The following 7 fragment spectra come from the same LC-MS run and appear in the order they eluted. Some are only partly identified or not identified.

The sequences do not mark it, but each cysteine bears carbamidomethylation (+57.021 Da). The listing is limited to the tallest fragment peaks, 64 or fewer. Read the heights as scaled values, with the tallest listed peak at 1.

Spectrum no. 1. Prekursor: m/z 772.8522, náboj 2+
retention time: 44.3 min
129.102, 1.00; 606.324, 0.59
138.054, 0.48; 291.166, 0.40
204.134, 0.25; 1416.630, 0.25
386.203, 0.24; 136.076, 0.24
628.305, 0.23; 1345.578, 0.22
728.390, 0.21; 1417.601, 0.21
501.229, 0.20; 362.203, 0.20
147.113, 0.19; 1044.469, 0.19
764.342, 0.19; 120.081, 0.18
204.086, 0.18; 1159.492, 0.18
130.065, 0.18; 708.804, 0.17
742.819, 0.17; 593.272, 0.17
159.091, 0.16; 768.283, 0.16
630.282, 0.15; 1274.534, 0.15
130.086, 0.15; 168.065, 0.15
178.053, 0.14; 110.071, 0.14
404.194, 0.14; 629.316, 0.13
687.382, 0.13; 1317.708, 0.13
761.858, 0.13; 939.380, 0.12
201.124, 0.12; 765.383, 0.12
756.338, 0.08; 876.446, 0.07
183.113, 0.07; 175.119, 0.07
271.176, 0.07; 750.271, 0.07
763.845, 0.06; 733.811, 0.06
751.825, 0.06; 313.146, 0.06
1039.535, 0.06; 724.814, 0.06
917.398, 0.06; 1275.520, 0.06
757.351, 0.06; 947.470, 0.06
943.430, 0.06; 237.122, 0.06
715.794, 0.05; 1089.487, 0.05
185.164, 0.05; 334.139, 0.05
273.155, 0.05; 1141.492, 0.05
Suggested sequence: KAADDTWEPFASGK, carrying a sodium ion in place of a proton (+21.982 Da) at an undetermined site (probable)
Species: Homo sapiens
Marked peaks: 120.081 (F immonium), 129.102 (y1-H2O), 130.086 (y1-NH3), 147.113 (y1), 159.091 (W immonium), 183.113 (b2-NH3), 204.134 (y2), 271.176 (b3), 273.155 (y3-H2O), 291.166 (y3), 362.203 (y4), 386.203 (b4), 501.229 (b5), 606.324 (y6), 708.804 (y13(2+)), 757.351 (y7), 763.845 (p-H2O(2+)), 764.342 (p-NH3(2+)), 939.380 (b8), 943.430 (y8), 1044.469 (y9), 1141.492 (y10-H2O), 1159.492 (y10), 1274.534 (y11)

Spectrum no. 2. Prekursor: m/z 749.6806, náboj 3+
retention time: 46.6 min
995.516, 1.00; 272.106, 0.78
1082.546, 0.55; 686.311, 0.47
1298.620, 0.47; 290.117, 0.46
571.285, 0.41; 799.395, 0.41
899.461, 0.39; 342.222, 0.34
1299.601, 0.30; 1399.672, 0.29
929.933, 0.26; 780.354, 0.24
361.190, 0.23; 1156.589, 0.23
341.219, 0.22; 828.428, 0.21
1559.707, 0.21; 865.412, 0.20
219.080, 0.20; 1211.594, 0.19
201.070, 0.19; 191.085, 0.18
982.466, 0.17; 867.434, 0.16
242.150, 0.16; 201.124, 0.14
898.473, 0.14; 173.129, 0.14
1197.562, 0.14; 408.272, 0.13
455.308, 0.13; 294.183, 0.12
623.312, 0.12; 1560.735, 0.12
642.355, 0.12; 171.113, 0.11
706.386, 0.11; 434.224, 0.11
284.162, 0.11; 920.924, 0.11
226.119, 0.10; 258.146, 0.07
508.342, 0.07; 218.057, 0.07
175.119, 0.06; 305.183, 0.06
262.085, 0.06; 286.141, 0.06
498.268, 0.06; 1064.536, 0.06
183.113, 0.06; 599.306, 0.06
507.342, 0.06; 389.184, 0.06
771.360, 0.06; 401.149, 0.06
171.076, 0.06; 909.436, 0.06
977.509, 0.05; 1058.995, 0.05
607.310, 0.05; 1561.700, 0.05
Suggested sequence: MSAVEGICTSESPVIDHQ[Deamidated]GTK (secure)
Species: Homo sapiens; Residues whose order the peaks leave open: M1-S2, G6-I7, G19-K21
Marked peaks: 171.113 (AV internal), 191.085 (a2), 201.070 (b2-H2O), 219.080 (b2), 258.146 (SAV internal), 262.085 (CT internal), 272.106 (b3-H2O), 284.162 (SPV internal), 286.141 (y5(2+)), 290.117 (b3), 305.183 (y3), 361.190 (a4), 389.184 (b4), 434.224 (y4), 498.268 (y9(2+)), 571.285 (y5), 686.311 (y6), 771.360 (y14-H2O(2+)), 780.354 (y14(2+)), 799.395 (y7), 865.412 (y16(2+)), 898.473 (y8), 920.924 (y17-H2O(2+)), 929.933 (y17(2+)), 977.509 (y9-H2O), 995.516 (y9), 1064.536 (y10-H2O), 1082.546 (y10), 1211.594 (y11), 1298.620 (y12), 1399.672 (y13), 1559.707 (y14), 1561.700 (b15)

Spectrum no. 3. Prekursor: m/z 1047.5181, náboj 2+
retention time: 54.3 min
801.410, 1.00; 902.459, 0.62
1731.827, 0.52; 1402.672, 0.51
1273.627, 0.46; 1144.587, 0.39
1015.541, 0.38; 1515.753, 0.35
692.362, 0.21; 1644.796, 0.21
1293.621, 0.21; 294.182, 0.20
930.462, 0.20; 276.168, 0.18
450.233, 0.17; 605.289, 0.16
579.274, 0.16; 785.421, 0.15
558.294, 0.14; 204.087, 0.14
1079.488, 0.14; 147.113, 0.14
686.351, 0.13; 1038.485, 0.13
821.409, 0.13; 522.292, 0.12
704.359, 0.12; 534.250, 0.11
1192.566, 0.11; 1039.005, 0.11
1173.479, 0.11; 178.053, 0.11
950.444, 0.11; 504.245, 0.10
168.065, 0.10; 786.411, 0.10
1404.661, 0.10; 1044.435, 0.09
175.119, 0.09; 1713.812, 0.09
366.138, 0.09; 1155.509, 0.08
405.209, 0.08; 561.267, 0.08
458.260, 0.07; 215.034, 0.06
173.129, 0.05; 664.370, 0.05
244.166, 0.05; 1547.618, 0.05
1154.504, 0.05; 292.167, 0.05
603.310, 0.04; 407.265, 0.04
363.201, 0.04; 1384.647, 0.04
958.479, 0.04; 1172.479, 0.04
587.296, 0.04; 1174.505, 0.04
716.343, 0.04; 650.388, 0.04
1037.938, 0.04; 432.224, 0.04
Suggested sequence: AYKSELEEQ[Deamidated]LTPVAEETR (secure)
Species: Homo sapiens; Residues whose order the peaks leave open: A1-Y2
Marked peaks: 175.119 (y1), 276.168 (y2), 292.167 (YK internal), 363.201 (b3), 405.209 (y3), 432.224 (b4-H2O), 450.233 (b4), 458.260 (KSEL internal), 534.250 (y4), 561.267 (b5-H2O), 579.274 (b5), 605.289 (y5), 664.370 (a6), 686.351 (y6-H2O), 692.362 (b6), 704.359 (y6), 801.410 (y7), 821.409 (b7), 902.459 (y8), 930.462 (y16(2+)), 950.444 (b8), 1015.541 (y9), 1039.005 (p-NH3(2+)), 1079.488 (b9), 1144.587 (y10), 1192.566 (b10), 1273.627 (y11), 1293.621 (b11), 1384.647 (y12-H2O), 1402.672 (y12), 1515.753 (y13), 1644.796 (y14), 1713.812 (y15-H2O), 1731.827 (y15)

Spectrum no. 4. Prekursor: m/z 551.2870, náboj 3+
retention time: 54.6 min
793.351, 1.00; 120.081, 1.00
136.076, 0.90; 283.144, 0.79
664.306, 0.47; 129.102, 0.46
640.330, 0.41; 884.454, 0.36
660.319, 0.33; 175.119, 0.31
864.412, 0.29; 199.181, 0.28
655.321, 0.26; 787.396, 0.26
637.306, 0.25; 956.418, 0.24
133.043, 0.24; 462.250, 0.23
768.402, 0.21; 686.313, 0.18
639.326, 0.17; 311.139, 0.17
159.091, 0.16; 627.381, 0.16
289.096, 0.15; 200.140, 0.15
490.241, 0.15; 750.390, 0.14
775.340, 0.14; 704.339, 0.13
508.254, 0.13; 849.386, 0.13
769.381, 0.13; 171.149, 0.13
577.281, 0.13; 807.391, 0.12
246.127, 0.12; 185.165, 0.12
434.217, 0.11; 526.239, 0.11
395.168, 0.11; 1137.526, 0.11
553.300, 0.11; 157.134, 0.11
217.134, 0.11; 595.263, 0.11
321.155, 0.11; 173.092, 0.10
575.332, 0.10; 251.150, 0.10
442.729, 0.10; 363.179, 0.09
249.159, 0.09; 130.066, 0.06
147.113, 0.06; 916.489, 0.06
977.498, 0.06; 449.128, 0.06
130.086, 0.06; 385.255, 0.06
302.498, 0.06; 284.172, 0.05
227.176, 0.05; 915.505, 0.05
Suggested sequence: EQHLFLPFSYKN[Deamidated]K (probable)
Species: Homo sapiens; Residues whose order the peaks leave open: E1-H3, Y10-N12
Marked peaks: 120.081 (F immonium), 129.102 (y1-H2O), 130.086 (y1-NH3), 136.076 (Y immonium), 147.113 (y1), 395.168 (b3), 434.217 (y7-NH3(2+)), 442.729 (y7(2+)), 490.241 (b4-H2O), 508.254 (b4), 553.300 (y4), 637.306 (b5-H2O), 640.330 (y5), 655.321 (b5), 750.390 (b6-H2O), 768.402 (b6), 769.381 (y6-H2O), 787.396 (y6), 884.454 (y7)

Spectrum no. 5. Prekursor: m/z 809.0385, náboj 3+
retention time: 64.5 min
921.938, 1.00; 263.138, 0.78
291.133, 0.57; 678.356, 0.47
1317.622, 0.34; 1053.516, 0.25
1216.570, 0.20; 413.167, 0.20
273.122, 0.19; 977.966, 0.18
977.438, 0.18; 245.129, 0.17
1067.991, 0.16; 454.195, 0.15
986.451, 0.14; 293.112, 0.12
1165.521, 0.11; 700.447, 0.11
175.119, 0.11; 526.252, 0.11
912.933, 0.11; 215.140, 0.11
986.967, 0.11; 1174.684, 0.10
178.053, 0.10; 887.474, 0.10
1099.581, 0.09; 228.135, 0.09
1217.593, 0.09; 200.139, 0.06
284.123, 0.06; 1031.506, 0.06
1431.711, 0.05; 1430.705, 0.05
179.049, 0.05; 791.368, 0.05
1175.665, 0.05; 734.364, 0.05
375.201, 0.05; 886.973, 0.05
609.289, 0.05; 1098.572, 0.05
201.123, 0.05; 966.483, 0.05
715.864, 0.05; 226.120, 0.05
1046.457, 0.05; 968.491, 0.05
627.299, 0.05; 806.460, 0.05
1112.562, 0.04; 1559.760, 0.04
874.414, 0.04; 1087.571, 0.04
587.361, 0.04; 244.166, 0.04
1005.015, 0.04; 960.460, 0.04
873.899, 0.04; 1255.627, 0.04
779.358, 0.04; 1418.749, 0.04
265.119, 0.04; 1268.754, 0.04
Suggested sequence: ENPEEEPLPNAYDKSLDCFR via the M+2 peak (uncertain) / VTQDSLFYSSNEFEEYPGRR via the M+1 peak (outside chance)
Marked peaks (top candidate): 175.119 (y1), 779.358 (y6-H2O), 791.368 (y13-NH3(2+)), 912.933 (y15(2+)), 977.438 (y16(2+))

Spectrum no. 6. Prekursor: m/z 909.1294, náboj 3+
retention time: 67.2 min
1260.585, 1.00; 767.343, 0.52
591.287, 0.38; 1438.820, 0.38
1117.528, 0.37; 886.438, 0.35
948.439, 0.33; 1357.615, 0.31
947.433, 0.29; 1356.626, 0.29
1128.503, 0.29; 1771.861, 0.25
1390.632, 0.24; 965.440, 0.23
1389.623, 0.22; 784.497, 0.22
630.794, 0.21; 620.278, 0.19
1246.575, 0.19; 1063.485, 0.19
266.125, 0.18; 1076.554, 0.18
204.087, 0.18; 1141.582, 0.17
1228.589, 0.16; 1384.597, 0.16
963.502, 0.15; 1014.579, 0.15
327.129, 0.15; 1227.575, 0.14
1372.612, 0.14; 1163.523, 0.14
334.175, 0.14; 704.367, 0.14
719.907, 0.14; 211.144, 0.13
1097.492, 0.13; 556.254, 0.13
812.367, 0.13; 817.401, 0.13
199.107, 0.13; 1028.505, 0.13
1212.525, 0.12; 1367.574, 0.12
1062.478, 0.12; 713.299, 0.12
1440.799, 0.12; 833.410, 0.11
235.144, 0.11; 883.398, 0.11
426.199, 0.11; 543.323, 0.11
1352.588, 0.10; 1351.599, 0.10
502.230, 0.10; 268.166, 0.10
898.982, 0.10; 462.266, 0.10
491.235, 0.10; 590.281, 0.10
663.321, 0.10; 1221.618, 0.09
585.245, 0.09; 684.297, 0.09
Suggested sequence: ADGTVNQ[Deamidated]IEGEATPVN[Deamidated]LTEPAKLEVK (uncertain) / ADGTVN[Deamidated]QIEGEATPVN[Deamidated]LTEPAKLEVK (uncertain)
Species: Homo sapiens
Marked peaks (top candidate): 327.129 (b4-H2O), 426.199 (b5-H2O), 719.907 (y13(2+)), 784.497 (y7), 898.982 (y17(2+)), 963.502 (y18(2+)), 1014.579 (y9), 1141.582 (y21(2+)), 1356.626 (a14), 1367.574 (b14-NH3), 1384.597 (b14), 1438.820 (y13)

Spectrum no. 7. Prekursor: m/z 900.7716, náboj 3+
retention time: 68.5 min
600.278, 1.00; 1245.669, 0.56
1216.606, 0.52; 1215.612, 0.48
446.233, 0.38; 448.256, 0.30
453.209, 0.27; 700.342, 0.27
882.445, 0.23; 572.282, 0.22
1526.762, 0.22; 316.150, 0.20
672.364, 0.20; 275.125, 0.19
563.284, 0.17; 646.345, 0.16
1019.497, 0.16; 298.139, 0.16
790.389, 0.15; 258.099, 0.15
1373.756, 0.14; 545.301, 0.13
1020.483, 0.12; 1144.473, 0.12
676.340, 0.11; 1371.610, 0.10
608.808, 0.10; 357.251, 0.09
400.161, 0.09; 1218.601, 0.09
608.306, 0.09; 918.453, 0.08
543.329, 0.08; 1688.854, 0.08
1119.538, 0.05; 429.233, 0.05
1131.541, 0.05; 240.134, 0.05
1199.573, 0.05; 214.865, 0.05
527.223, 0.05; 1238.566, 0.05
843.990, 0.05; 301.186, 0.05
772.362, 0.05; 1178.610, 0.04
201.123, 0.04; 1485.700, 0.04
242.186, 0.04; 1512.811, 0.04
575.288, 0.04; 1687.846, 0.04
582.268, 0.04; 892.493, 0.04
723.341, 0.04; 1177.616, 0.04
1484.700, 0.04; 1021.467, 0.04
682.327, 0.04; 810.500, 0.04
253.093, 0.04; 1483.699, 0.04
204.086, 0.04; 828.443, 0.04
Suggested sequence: EKFSDASYQ[Deamidated]SINIPVTQNMVPSSR via the M+1 peak (favoured) / EKFSDASYQSINIPVTQ[Deamidated]NMVPSSR via the M+1 peak (outside chance)
Species: Homo sapiens
Marked peaks (top candidate): 240.134 (b2-H2O), 446.233 (y4), 545.301 (y5), 608.306 (y11(2+)), 608.808 (y11(2+) M+1), 676.340 (y6), 772.362 (y7-H2O), 790.389 (y7), 882.445 (b16-H2O(2+)), 918.453 (y8), 1019.497 (y9), 1144.473 (b10), 1215.612 (y11), 1216.606 (y11 M+1), 1371.610 (b12), 1484.700 (b13), 1485.700 (b13 M+1)

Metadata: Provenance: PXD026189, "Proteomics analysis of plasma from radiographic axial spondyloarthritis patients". Sample origin: Homo sapiens. Plasma proteomics of biologic-naive axial spondyloarthritis patients before and during treatment with the TNF inhibitor adalimumab, sampled at baseline, day 3-5, week 2 and week 14. Patients were classified as responders or non-responders by ASAS20 at week 14 to find markers of treatment effect and response. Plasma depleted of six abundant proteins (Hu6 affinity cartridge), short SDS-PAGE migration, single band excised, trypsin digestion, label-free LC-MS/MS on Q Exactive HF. The sample: material: depleted plasma; treatment: adalimumab; clinical group: axial spondyloarthritis, responder. Proteins were subjected to digestion with trypsin. Which instrument? Q Exactive HF.